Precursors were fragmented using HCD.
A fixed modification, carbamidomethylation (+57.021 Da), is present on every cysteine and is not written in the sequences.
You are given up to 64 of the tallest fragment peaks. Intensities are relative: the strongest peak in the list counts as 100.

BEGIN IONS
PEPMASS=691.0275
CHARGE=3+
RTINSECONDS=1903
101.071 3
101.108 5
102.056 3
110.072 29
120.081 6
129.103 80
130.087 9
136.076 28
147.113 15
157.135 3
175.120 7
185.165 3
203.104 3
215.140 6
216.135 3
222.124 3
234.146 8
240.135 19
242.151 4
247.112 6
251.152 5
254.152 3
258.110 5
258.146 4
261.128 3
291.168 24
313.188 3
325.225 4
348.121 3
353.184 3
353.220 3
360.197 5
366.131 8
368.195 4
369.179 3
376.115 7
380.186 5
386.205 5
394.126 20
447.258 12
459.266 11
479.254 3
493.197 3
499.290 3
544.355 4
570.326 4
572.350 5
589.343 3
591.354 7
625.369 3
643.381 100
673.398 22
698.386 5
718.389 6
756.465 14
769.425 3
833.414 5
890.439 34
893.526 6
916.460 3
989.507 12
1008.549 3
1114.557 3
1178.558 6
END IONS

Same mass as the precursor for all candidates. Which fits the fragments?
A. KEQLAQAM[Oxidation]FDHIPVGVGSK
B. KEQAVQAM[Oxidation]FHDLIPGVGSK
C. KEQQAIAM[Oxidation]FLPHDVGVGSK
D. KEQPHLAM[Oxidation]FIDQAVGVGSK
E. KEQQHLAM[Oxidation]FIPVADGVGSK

(A)
Matched b and y ions: 16 for A, 6 for B, 10 for C, 6 for D and 6 for E.

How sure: high
Fragment annotation: y1 = 147.113; y2 = 234.146; y3 = 291.168; y5 = 447.258; y7 = 643.381; y8 = 756.465; y9 = 893.526; y10 = 1008.549; b2 = 258.146; b3 = 386.205; b4 = 499.290; b5 = 570.326; b6 = 698.386; b7 = 769.425; b8 = 916.460; b10 = 1178.558; y1-18 = 129.103; y1-17 = 130.087; y2-18 = 216.135; y7-18 = 625.369; y7-18^2 = 313.188; b2-18 = 240.135; b3-18 = 368.195; b3-17 = 369.179; b10-64 = 1114.557; a1 = 101.108; internal-QL = 242.151; internal-HI = 251.152; internal-PVG = 254.152; internal-EQ = 258.110; internal-PVGV = 353.220; Imm-Q = 101.071; Imm-E = 102.056; Imm-H = 110.072; Imm-F = 120.081